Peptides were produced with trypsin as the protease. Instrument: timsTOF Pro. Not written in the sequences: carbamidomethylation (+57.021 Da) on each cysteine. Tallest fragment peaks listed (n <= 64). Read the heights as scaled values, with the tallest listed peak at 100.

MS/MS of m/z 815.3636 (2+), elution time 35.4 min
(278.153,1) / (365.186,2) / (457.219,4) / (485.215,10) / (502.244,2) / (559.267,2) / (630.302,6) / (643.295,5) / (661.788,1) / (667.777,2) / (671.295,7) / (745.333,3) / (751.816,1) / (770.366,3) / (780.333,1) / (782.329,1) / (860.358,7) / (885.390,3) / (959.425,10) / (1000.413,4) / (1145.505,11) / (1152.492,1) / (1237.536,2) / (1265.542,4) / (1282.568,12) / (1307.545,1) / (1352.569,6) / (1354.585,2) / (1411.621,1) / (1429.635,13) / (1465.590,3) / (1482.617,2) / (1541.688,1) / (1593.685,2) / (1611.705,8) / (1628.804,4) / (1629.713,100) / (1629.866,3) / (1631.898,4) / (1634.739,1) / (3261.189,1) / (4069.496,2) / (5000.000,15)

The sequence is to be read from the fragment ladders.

The 2+ precursor ion, m/z 815.3636, has neutral mass 1628.713 Da.

Starting from water plus a proton (19.018), the y series reads from the C-terminus:
y2 278.153: +259.135 = a mass that would fit K + M
y3 365.186: +87.033 = S
y4 502.244: +137.058 = H
y5 559.267: +57.023 = G
y6 630.302: +71.035 = A
y7 745.333: +115.031 = D
y8 860.358: +115.025 = D
y9 959.425: +99.067 = V
y10 1145.505: +186.080 = W
y11 1282.568: +137.063 = H
y12 1429.635: +147.067 = F
Final y -> MH+: 200.08 = a mass that would fit A + E

The b ladder begins at 1.007 (a proton) and is read from the N-terminus:
b? 485.215: +484.208 = residues left unassigned
b? 671.295: +186.080 = W
b? 770.366: +99.071 = V
b? 885.390: +115.024 = D
b? 1000.413: +115.023 = D
b? 1265.542: +265.129 = a mass that would fit H + Q
b? 1352.569: +87.027 = S
Spacing between the final b ion and MH+ minus water: 259.14 = a mass that would fit K + M

Partial sequence: [200.08 Da]FHWVDDAGHS[259.135 Da].

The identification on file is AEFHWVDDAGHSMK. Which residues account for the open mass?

Gap 200.08 -> AE (200.080)
Gap 259.135 -> MK (259.135)
Total: 1628.704 Da calculated, 1628.713 Da from the precursor.

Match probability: 0.99
Fragment ions: y2 = 278.15; y3 = 365.19; y4 = 502.24; y5 = 559.27; y6 = 630.30; y7 = 745.33; y8 = 860.36; y9 = 959.43; y10 = 1145.51; y11 = 1282.57; y12 = 1429.64; b4 = 485.22; b5 = 671.30; b6 = 770.37; b7 = 885.39; b8 = 1000.41; b11 = 1265.54; b12 = 1352.57; y12-H2O = 1411.62; b12-H2O^2 = 667.78; b13-H2O = 1465.59; a4 = 457.22; a5 = 643.30; a11 = 1237.54; prec = 1629.71